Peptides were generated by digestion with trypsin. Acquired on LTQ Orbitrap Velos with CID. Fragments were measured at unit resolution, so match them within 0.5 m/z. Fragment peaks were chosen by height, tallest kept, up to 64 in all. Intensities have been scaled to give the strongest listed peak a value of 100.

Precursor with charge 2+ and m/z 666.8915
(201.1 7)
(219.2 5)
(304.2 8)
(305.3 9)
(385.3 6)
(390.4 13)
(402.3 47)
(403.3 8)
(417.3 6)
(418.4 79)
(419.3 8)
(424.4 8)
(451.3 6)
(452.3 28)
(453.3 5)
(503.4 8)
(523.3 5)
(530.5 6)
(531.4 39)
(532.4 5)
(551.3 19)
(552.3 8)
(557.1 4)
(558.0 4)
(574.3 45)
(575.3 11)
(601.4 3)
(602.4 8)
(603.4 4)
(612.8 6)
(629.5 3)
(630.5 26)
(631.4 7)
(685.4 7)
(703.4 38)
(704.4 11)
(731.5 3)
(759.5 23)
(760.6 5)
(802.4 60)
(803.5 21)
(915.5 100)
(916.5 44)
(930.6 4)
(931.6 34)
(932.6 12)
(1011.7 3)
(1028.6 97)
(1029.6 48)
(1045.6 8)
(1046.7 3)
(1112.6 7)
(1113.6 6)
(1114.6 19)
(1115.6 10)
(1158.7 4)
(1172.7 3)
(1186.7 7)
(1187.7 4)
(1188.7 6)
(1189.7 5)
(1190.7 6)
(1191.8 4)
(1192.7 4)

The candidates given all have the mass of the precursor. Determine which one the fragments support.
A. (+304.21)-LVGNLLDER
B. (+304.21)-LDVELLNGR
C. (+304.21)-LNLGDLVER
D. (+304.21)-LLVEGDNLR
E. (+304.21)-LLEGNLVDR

D, sequence (+304.21)-LLVEGDNLR. Matched fragment ions of the b and y series: 9 for A, 3 for B, 9 for C, 12 for D and 5 for E.

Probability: 0.99
Peak identities: 915.5 y8, 1028.6 b7-NH3, 418.4 b1, 802.4 y7, 1029.6 b7-NH3 M+1, 402.3 y3, 574.3 y5, 916.5 y8 M+1, 531.4 b2, 703.4 y6, 931.6 b6, 630.5 b3, 759.5 b4, 803.5 y7 M+1, 390.4 a1, 932.6 b6 M+1, 575.3 y5 M+1, 704.4 y6 M+1, 403.3 y3 M+1, 419.3 b1 M+1, 503.4 a2, 1045.6 b7, 602.4 a3, 631.4 b3 M+1, 685.4 y6-H2O, 385.3 y3-NH3, 760.6 b4 M+1, 532.4 b2 M+1, 1158.7 b8, 1046.7 b7 M+1